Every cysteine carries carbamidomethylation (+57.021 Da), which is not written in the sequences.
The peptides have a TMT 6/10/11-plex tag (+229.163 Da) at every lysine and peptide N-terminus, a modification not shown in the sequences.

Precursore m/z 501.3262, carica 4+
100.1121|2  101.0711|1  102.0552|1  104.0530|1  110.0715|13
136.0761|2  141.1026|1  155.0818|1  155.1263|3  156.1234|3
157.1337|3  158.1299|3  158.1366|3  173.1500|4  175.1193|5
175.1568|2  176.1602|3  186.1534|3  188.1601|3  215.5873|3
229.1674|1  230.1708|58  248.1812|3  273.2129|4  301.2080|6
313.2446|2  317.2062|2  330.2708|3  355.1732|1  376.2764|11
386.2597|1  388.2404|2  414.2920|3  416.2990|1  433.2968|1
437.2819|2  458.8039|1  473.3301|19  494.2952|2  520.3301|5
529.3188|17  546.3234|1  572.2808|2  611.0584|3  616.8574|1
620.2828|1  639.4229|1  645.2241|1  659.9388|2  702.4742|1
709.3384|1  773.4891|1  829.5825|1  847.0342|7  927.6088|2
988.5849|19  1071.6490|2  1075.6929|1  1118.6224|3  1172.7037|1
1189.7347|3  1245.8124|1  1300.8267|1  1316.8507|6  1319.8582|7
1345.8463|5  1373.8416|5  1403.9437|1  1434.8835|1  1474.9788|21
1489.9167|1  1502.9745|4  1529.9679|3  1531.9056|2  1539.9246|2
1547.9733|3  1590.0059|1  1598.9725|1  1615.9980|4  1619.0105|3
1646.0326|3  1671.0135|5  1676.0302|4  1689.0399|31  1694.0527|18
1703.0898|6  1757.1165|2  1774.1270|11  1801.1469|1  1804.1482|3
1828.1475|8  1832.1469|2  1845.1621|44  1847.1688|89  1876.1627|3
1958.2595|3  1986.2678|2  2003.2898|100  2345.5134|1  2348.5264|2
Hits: {"ALDATKNKPK": "90%"}
Mods: only the fixed ones
Elemental formula: C79[13C]16H164N18[15N]4O23
Explained intensity: 18%
Bonds covered: 6 of 9
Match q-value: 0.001
From protein: Zinc finger protein 385B (ZNF385B, Q569K4)
Species: Homo sapiens
Residues whose order the peaks leave open: A4-N7
Identified fragments: 230.1708 intact tag | 473.3301 y2 | 529.3188 b3 | 376.2764 y1 | 301.2080 b1 | 273.2129 a1 | 1529.9679 b8 | 414.2920 b2 | 927.6088 y4-NH3 | 1172.7037 b7

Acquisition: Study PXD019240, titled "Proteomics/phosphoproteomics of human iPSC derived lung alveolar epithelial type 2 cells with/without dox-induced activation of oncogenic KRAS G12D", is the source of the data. The sample was taken from Homo sapiens. The sample: strain: iPSC line with NKX2-1 GFP and SFTPC tdTomato reporters; material: iPSC-derived alveolar epithelial type 2 cells; genotype: doxycycline-inducible KRAS G12D in AAVS1; extract: whole proteome; tmt mix: doxycycline vs vehicle. Proteolysis was carried out with trypsin. Data were collected on Q Exactive HF-X. The software merged each recognised isotope cluster into one peak at charge 1.